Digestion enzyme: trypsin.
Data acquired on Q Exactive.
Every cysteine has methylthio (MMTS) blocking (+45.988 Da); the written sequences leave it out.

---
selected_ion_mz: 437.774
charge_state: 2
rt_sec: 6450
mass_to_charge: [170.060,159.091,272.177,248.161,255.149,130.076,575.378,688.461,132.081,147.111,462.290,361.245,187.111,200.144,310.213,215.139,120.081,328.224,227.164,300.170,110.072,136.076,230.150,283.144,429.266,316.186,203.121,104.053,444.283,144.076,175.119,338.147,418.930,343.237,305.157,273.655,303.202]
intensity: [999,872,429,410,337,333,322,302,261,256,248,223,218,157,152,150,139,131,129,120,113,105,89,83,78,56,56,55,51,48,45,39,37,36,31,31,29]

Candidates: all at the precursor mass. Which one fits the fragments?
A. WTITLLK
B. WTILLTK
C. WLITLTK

Option C, WLITLTK. Number of matched b and y ions: 2 for A, 4 for B and 7 for C.

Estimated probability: 99%
Ion assignments: 147.111 y1; 159.091 immonium W; 215.139 internal IT; 230.150 y2-H2O; 248.161 y2; 272.177 a2; 300.170 b2; 310.213 internal LIT-H2O; 316.186 internal TLT; 328.224 internal LIT; 343.237 y3-H2O; 361.245 y3; 429.266 precursor-NH3++; 444.283 y4-H2O; 462.290 y4; 575.378 y5; 688.461 y6